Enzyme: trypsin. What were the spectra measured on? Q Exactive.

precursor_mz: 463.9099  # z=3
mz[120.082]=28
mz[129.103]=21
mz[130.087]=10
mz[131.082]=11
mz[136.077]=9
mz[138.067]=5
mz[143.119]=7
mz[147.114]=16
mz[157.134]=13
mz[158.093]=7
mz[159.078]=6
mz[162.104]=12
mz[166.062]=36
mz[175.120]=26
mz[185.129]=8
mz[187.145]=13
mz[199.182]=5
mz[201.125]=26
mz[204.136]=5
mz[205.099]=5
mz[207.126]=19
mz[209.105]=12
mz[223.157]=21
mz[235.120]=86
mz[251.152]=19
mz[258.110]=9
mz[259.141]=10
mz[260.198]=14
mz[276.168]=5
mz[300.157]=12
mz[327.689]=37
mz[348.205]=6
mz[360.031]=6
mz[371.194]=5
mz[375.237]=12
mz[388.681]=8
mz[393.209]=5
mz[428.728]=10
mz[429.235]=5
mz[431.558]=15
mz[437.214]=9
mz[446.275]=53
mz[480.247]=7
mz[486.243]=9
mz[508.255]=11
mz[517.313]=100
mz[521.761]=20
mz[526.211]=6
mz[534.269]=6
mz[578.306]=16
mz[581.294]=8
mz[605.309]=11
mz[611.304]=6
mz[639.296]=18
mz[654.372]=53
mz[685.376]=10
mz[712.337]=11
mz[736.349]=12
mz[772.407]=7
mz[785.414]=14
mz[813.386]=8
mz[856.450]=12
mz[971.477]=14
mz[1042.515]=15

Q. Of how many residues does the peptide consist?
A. A total of 13 residues.

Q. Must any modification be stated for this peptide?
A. None.

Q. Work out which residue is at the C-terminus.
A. Arginine (R).

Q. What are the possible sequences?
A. PHLADAMHAAVTR
Probability correct: 0.99
Alternative assignments: none close

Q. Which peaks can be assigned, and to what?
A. 157.134 internal-LA-CO; 158.093 y1-NH3; 175.120 y1; 185.129 internal-LA; 201.125 internal-VT; 207.126 a2; 209.105 internal-HA; 223.157 internal-HL-CO; 235.120 b2; 251.152 internal-HL; 258.110 internal-ADA; 259.141 y2-NH3; 276.168 y2; 300.157 internal-LAD; 327.689 y6²⁺; 348.205 b3; 371.194 internal-LADA; 375.237 y3; 393.209 y7²⁺; 428.728 y8²⁺; 431.558 y12³⁺; 437.214 internal-HLAD; 446.275 y4; 486.243 y9²⁺; 517.313 y5; 521.761 y10²⁺; 534.269 b5; 578.306 y11²⁺; 605.309 b6; 654.372 y6; 736.349 b7; 785.414 y7; 856.450 y8; 971.477 y9; 1042.515 y10